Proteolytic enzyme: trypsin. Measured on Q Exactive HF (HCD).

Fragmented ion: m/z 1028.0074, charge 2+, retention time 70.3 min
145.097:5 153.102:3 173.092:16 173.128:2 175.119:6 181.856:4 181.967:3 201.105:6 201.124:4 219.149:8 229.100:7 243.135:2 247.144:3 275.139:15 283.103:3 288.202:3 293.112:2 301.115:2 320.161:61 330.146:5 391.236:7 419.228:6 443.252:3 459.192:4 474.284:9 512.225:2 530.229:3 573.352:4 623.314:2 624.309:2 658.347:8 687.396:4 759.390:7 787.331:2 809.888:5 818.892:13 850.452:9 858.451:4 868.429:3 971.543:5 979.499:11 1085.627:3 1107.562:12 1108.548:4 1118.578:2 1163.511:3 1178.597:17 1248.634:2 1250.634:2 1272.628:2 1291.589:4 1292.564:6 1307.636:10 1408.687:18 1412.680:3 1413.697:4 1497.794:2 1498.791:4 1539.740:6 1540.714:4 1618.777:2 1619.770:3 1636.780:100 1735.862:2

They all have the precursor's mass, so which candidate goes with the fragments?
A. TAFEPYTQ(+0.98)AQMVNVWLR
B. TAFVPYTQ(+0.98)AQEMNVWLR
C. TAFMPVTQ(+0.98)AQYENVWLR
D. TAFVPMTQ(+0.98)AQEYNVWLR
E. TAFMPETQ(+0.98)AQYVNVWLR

Selected: D, TAFVPMTQ(+0.98)AQEYNVWLR. Count the b and y ions that match: 10 for A, 14 for B, 14 for C, 19 for D and 9 for E.

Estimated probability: 99%
Fragment matches: {"a2": 145.097, "b2": 173.092, "y1": 175.119, "int PM-CO": 201.105, "int FV-CO": 219.149, "int PM": 229.100, "int FV": 247.144, "y2": 288.202, "int EY": 293.112, "b3": 320.161, "int PMT": 330.146, "a4": 391.236, "b4": 419.228, "int PMTQ(+0.98)": 459.192, "y3": 474.284, "int PMTQ(+0.98)A": 530.229, "y4": 573.352, "y5": 687.396, "y13-H2O^2": 809.888, "y13^2": 818.892, "y6": 850.452, "y14^2": 868.429, "y7": 979.499, "y8": 1107.562, "y9": 1178.597, "y10": 1307.636, "y11": 1408.687, "y12": 1539.740, "y13-H2O": 1618.777, "y13-NH3": 1619.770, "y13": 1636.780, "y14": 1735.862}